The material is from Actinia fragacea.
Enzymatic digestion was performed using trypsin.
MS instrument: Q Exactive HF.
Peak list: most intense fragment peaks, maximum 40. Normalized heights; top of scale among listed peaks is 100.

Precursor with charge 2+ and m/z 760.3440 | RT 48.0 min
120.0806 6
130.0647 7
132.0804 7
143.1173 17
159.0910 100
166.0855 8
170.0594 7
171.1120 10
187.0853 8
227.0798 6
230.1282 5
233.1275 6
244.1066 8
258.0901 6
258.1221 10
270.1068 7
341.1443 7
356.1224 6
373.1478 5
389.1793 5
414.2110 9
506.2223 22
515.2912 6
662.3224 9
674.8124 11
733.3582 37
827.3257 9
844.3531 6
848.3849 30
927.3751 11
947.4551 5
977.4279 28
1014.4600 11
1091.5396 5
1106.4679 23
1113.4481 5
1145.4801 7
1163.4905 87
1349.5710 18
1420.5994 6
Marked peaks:
120.0806	immonium F
143.1173	a2
159.0910	immonium W
166.0855	y1
171.1120	b2
230.1282	internal AW-CO
244.1066	internal WG
258.1221	internal AW
270.1068	internal PGD
341.1443	internal PGDA
373.1478	internal WGE
414.2110	b4
506.2223	y5
662.3224	y6
733.3582	y7
848.3849	y8
977.4279	y9
1014.4600	b9
1106.4679	y10
1145.4801	y11-H2O
1163.4905	y11
1349.5710	y12
1420.5994	y13
Call: VAWGEEDARPGDAF [0.99]
Calculated monoisotopic mass: 1518.6739 Da | Error: -0.3 ppm | Bond coverage: 10 of 13 | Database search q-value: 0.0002 | Measured neutral mass: 1518.673 Da | Termini: one end was not made by the enzyme | Order not shown by the fragments: P10-A13